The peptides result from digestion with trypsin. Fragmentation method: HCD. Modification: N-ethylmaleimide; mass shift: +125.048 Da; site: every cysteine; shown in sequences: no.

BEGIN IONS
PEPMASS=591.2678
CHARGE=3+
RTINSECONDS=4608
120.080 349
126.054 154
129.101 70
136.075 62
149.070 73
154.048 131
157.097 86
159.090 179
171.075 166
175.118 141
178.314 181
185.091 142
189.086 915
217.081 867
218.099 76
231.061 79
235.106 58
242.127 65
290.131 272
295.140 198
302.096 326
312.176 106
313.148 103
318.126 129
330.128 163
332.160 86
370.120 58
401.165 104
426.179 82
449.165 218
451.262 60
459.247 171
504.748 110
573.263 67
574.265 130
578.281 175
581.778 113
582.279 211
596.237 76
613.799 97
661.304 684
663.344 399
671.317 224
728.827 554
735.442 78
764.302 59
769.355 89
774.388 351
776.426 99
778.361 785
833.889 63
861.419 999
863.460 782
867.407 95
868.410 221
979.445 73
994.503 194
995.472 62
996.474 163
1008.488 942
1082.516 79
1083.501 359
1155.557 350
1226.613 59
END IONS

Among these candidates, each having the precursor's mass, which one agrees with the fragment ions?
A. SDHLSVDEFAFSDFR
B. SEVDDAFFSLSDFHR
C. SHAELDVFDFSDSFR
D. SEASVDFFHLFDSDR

Answer B: SEVDDAFFSLSDFHR. Count the b and y ions that match: 2 for A, 16 for B, 1 for C and 3 for D.

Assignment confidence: almost certain, 99%
Assignments: 120.080 = imm. F | 175.118 = y1 | 189.086 = a2 | 217.081 = b2 | 231.061 = internal DD | 235.106 = internal FS | 302.096 = internal DDA | 312.176 = y2 | 330.128 = internal VDD | 401.165 = internal VDDA | 449.165 = internal DDAF | 459.247 = y3 | 504.748 = y8 2+ | 578.281 = y9 2+ | 613.799 = y10 2+ | 661.304 = y5 | 671.317 = y11 2+ | 728.827 = y12 2+ | 764.302 = b7 | 769.355 = y13-H2O 2+ | 774.388 = y6 | 778.361 = y13 2+ | 861.419 = y7 | 1008.488 = y8 | 1155.557 = y9